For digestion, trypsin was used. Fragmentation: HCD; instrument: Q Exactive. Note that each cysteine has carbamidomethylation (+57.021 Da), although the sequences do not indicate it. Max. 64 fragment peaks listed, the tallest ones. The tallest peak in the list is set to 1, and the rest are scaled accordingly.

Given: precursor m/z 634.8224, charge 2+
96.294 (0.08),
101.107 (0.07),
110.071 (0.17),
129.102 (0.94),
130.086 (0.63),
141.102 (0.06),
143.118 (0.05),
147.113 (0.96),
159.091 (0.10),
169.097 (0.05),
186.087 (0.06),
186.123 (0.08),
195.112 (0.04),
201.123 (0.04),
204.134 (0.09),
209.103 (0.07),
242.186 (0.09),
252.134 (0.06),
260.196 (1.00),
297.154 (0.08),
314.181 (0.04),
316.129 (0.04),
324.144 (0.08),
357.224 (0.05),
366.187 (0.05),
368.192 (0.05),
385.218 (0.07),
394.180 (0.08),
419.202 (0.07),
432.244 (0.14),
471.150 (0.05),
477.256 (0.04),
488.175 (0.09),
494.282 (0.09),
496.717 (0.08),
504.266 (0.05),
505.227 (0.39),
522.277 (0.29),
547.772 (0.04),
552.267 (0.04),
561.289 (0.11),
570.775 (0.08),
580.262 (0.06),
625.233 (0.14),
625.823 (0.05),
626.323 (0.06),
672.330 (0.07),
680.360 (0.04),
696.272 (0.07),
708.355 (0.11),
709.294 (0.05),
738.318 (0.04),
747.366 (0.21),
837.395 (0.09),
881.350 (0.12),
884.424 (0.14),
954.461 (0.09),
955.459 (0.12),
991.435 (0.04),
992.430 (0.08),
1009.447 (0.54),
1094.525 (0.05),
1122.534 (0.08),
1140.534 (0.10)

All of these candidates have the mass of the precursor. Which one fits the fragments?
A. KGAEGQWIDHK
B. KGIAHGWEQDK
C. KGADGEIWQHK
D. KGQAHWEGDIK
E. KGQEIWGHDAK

Result: D, KGQAHWEGDIK.

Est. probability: 0.99
Peaks accounted for:
* 147.113 = y1
* 260.196 = y2
* 432.244 = y4
* 561.289 = y5
* 747.366 = y6
* 884.424 = y7
* 955.459 = y8
* 1140.534 = y10
* 570.775 = y10^2
* 186.123 = b2
* 314.181 = b3
* 385.218 = b4
* 522.277 = b5
* 708.355 = b6
* 837.395 = b7
* 419.202 = b7^2
* 1009.447 = b9
* 505.227 = b9^2
* 1122.534 = b10
* 129.102 = y1-18
* 130.086 = y1-17
* 242.186 = y2-18
* 169.097 = b2-17
* 297.154 = b3-17
* 368.192 = b4-17
* 504.266 = b5-18
* 991.435 = b9-18
* 496.717 = b9-17^2
* 101.107 = a1
* 357.224 = a4
* 494.282 = a5
* 680.360 = a6
* 186.087 = int GQ
* 209.103 = int AH
* 316.129 = int WE
* 324.144 = int HW
* 394.180 = int GQAH
* 488.175 = int WEGD
* 110.071 = H immonium
* 159.091 = W immonium